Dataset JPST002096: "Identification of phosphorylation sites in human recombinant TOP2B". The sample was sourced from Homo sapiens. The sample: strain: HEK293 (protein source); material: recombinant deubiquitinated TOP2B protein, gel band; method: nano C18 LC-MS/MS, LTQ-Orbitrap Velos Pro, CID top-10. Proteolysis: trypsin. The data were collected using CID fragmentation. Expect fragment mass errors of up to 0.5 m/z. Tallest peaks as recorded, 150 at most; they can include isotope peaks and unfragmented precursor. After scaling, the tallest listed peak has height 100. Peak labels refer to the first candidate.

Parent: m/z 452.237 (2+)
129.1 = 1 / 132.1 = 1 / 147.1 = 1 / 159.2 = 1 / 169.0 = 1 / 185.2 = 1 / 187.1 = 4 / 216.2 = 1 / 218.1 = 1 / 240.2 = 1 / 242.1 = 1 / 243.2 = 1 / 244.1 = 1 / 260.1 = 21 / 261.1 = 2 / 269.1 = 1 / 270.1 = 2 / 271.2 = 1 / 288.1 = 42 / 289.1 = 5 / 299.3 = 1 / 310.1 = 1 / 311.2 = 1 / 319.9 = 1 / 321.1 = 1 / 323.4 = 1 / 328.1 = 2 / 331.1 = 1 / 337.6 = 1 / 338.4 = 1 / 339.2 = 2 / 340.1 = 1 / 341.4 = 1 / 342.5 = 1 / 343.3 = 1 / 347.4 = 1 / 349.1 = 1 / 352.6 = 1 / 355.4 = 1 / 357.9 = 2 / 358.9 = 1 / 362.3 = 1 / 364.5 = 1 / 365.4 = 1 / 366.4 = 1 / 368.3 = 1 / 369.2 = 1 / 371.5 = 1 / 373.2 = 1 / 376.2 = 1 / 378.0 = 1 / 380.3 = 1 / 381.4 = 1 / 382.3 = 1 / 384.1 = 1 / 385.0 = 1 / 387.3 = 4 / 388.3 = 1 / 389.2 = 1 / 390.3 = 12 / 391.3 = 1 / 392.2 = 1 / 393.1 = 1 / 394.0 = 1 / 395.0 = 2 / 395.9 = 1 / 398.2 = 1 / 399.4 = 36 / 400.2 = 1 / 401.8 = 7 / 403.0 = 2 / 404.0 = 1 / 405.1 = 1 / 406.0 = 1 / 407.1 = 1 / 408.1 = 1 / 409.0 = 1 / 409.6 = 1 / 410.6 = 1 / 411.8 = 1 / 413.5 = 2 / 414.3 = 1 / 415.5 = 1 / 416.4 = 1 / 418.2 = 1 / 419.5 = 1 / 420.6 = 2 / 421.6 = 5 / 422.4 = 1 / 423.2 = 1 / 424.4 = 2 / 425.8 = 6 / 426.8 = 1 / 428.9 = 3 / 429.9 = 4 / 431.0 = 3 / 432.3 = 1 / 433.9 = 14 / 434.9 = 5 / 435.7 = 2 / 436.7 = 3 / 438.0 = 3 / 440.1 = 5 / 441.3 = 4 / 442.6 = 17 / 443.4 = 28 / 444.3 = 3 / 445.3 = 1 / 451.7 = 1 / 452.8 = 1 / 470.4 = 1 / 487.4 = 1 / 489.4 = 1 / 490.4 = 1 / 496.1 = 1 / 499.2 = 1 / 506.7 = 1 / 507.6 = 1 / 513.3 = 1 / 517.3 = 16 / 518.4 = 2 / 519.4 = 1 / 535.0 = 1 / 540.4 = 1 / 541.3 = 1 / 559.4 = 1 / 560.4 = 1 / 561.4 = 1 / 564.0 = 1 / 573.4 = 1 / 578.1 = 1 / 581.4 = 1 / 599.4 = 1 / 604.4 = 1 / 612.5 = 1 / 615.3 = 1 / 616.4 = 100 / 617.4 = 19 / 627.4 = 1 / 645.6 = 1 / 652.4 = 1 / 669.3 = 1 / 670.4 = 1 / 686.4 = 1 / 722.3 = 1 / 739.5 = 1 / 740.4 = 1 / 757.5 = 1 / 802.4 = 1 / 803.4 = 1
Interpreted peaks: a2 = 260.1 | b2-H2O = 270.1 | b2 = 288.1 | b3 = 387.3 | b3 M+1 = 388.3 | y7^2 = 401.8 | parent-H2O^2 = 443.4 | y5 = 517.3 | y5 M+1 = 518.4 | y6 = 616.4 | y6 M+1 = 617.4
Proposed peptide: TWVNNAAK (99%)
Modified residues: none
Elemental formula: C40H62N12O12
Monoisotopic mass: 902.4610 Da
Bonds covered: 3 of 7
Source protein: Isoform Beta-1 of DNA topoisomerase 2-beta (TOP2B, Q02880-2)
Protein positions: 21-28
Precursor neutral mass: 902.459 Da
Residues whose order the peaks leave open: N4-K8